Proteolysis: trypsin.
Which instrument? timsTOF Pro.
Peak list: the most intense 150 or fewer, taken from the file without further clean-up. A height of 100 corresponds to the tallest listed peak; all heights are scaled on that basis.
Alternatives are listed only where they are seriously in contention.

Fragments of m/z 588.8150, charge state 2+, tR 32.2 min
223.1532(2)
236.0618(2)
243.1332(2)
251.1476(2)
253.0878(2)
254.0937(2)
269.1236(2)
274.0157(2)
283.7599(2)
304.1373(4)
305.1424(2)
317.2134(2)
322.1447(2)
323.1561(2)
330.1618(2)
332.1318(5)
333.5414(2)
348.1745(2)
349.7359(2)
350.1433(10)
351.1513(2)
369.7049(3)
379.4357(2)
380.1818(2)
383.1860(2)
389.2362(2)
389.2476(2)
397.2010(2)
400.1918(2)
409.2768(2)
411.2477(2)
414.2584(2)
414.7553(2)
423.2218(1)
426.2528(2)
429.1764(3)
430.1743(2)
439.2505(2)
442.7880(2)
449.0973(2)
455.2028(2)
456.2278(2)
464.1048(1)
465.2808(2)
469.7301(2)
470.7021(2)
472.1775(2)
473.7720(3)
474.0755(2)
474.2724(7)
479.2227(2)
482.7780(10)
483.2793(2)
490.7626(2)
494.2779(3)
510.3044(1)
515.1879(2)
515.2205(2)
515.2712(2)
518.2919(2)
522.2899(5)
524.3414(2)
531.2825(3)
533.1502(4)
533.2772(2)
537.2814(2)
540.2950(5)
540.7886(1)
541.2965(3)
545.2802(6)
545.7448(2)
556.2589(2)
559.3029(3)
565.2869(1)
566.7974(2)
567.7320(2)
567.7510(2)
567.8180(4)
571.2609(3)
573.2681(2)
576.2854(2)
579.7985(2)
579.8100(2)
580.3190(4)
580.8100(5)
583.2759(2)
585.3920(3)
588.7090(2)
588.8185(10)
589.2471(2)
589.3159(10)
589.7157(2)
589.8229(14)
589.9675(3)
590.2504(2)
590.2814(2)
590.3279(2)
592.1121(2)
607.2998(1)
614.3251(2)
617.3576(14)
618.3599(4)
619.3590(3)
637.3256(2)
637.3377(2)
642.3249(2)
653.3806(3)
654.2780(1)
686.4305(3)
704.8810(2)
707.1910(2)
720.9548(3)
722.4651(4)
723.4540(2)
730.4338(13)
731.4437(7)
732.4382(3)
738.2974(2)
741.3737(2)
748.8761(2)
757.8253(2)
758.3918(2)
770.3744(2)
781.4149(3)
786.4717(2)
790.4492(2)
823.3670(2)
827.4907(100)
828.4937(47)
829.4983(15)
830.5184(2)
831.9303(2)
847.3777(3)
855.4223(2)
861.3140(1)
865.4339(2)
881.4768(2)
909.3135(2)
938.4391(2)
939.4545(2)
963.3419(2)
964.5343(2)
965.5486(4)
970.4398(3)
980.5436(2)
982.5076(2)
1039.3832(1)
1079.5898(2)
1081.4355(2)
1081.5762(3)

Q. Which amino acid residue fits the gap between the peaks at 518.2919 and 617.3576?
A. For a gap of 99.0657, the match is valine (V), with residue mass 99.0684.

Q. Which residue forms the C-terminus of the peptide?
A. Arginine, symbol R.

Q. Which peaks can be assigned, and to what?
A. 389.2476: y3 +TLR, 518.2919: y4 +E, 617.3576: y5 +V, 730.4338: y6 +I, 827.4907: y7 +P, 482.7780: y8++ +H, 1079.5898: y9 +D, 540.2950: y9++, 350.1433: b3 +PDH, 473.7720: y8-H2O++, 474.2724: y8-NH3++, 531.2825: y9-H2O++, 332.1318: b3-H2O, 770.3744: b7-H2O, 322.1447: a3, 579.8100: p-H2O++, 588.8185: p++, 330.1618: internal VET, 439.2505: internal PIVE, 653.3806: internal PIVETL, 483.2793: y8++ 13C, 589.3159: p++ 13C, 589.8229: p++ 13C2, 618.3599: y5 13C, 619.3590: y5 13C2, 731.4437: y6 13C, 828.4937: y7 13C, 829.4983: y7 13C2

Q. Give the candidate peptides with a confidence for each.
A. PDHPIVETLR [confident, 99%]

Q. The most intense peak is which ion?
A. That's y7 at m/z 827.4907, in other words the last 7 residues (PIVETLR), charge 1+.

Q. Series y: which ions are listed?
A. y3, y4, y5, y6, y7, y8 and y9.

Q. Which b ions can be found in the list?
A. b3.